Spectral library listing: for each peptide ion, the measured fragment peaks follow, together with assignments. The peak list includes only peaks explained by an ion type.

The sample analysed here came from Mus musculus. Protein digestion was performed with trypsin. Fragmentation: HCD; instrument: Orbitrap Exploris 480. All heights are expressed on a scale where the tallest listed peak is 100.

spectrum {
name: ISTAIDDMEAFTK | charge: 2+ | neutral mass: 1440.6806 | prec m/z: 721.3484
120.081 ... 11 <F immonium>
129.102 ... 11 <y1-H2O>
145.097 ... 13 <TA-CO internal>
147.113 ... 10 <y1>
173.092 ... 19 <TA internal>
173.128 ... 16 <a2>
183.113 ... 8 <b2-H2O>
201.123 ... 28 <b2>
229.119 ... 13 <ID internal>
242.114 ... 9 <STA-H2O internal>
248.160 ... 11 <y2>
260.125 ... 7 <STA internal>
284.161 ... 32 <b3-H2O>
345.214 ... 7 <a4>
355.198 ... 21 <b4-H2O>
373.209 ... 20 <b4>
395.230 ... 9 <y3>
466.269 ... 16 <y4>
595.306 ... 9 <y5>
612.285 ... 17 <y11-H2O^2>
726.352 ... 16 <y6>
841.370 ... 25 <y7>
956.403 ... 100 <y8>
1069.490 ... 72 <y9>
1140.526 ... 37 <y10>
1241.568 ... 31 <y11>
1328.608 ... 33 <y12>
}
Conf.: 99%

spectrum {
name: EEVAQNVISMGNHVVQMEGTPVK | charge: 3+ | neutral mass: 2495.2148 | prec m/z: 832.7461
110.071 ... 19 <H immonium>
129.103 ... 16 <y1-H2O>
147.113 ... 18 <y1>
231.098 ... 30 <a2>
241.082 ... 31 <b2-H2O>
259.092 ... 86 <b2>
340.152 ... 61 <b3-H2O>
343.234 ... 39 <y3>
358.161 ... 31 <b3>
411.190 ... 21 <b4-H2O>
752.361 ... 19 <b7-H2O>
763.871 ... 25 <y14^2>
807.392 ... 100 <y15^2>
863.938 ... 84 <y16^2>
889.440 ... 25 <y8>
913.472 ... 45 <y17^2>
961.978 ... 28 <y18-NH3^2>
970.486 ... 68 <b9>
988.513 ... 39 <y9>
1026.016 ... 42 <y19-NH3^2>
1034.521 ... 23 <y19^2>
1070.033 ... 64 <y20^2>
1087.570 ... 17 <y10>
1119.577 ... 40 <y21^2>
1395.710 ... 19 <y13>
1613.778 ... 23 <y15>
1726.844 ... 16 <y16>
}
Conf.: 99%

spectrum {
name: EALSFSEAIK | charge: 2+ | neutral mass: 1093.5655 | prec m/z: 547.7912
120.081 ... 37 <F immonium>
129.103 ... 15 <y1-H2O>
130.087 ... 9 <y1-NH3>
147.113 ... 18 <y1>
157.134 ... 5 <AL-CO internal>
173.092 ... 27 <a2>
173.128 ... 10 <LS-CO internal>
183.077 ... 14 <b2-H2O>
183.113 ... 5 <LS-H2O internal>
185.128 ... 3 <AL internal>
201.087 ... 39 <b2>
201.122 ... 11 <LS internal>
207.113 ... 8 <SF-CO internal>
235.107 ... 5 <SF internal>
260.196 ... 8 <y2>
288.120 ... 8 <SEA internal>
296.160 ... 9 <b3-H2O>
314.171 ... 5 <b3>
331.235 ... 8 <y3>
383.194 ... 12 <b4-H2O>
401.203 ... 5 <b4>
435.190 ... 5 <FSEA internal>
438.742 ... 3 <y8-H2O^2>
460.273 ... 5 <y4>
529.294 ... 3 <y5-H2O>
617.296 ... 5 <b6-H2O>
635.306 ... 4 <b6>
694.377 ... 46 <y6>
763.401 ... 3 <y7-H2O>
781.409 ... 100 <y7>
894.491 ... 30 <y8>
965.529 ... 4 <y9>
}
Conf.: 99%

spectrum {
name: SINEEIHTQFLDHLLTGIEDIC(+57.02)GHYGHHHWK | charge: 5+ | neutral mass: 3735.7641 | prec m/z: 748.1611
110.071 ... 10 <H immonium>
173.128 ... 100 <a2>
201.124 ... 19 <b2>
333.193 ... 5 <y2>
373.136 ... 6 <NEE internal>
470.252 ... 3 <y3>
659.788 ... 4 <y10^2>
716.328 ... 6 <y11^2>
770.706 ... 3 <y19^3>
773.843 ... 4 <y12^2>
801.388 ... 3 <y6>
838.363 ... 4 <y13^2>
894.907 ... 3 <y14^2>
923.418 ... 8 <y15^2>
973.944 ... 15 <y16^2>
1017.822 ... 6 <y25^3>
1030.484 ... 14 <y17^2>
1087.017 ... 4 <y18^2>
1098.525 ... 3 <y27^3>
}
Conf.: 99%

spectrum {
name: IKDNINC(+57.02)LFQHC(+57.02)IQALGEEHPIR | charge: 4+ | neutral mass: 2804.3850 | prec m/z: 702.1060
110.071 ... 47 <H immonium>
120.080 ... 24 <F immonium>
175.118 ... 18 <y1>
242.185 ... 19 <b2>
385.257 ... 56 <y3>
419.212 ... 25 <y7^2>
520.594 ... 20 <y13^3>
522.313 ... 32 <y4>
651.349 ... 30 <y5>
673.834 ... 54 <y22^4>
674.086 ... 85 <y22^4 M+1>
674.332 ... 77 <y22^4 M+2>
741.365 ... 16 <y18^3>
780.390 ... 33 <y6>
828.897 ... 16 <b13^2>
837.423 ... 100 <y7>
855.404 ... 19 <y21^3>
917.950 ... 25 <y15^2>
928.450 ... 30 <b15^2>
950.499 ... 29 <y8>
1021.535 ... 27 <y9>
1149.606 ... 16 <y10>
}
Conf.: 99%

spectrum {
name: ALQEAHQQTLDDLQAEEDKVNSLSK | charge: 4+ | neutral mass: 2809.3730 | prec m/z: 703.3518
129.102 ... 13 <y1-H2O>
147.113 ... 8 <y1>
157.134 ... 100 <a2>
185.128 ... 28 <b2>
209.103 ... 6 <AH internal>
234.145 ... 14 <y2>
242.150 ... 6 <LQ internal>
548.302 ... 7 <y5>
610.315 ... 13 <y11^2>
647.372 ... 7 <y6>
665.334 ... 5 <y12-H2O^2>
665.831 ... 7 <y12-NH3^2>
674.341 ... 8 <y12^2>
674.847 ... 9 <y12^2 M+1>
730.883 ... 9 <y13^2>
766.712 ... 6 <y20^3>
767.048 ... 10 <y20^3 M+1>
775.464 ... 6 <y7>
788.411 ... 10 <y14^2>
790.391 ... 11 <y21^3>
833.410 ... 19 <y22^3>
845.911 ... 19 <y15^2>
876.095 ... 27 <y23^3>
890.509 ... 5 <y8>
902.459 ... 14 <y16^2>
906.428 ... 5 <b8>
952.981 ... 6 <y17^2>
953.484 ... 10 <y17^2 M+1>
1017.007 ... 7 <y18^2>
1019.544 ... 8 <y9>
1072.538 ... 5 <y19-NH3^2>
1081.031 ... 6 <y19^2>
1148.595 ... 10 <y10>
1219.615 ... 14 <y11>
}
Conf.: 99%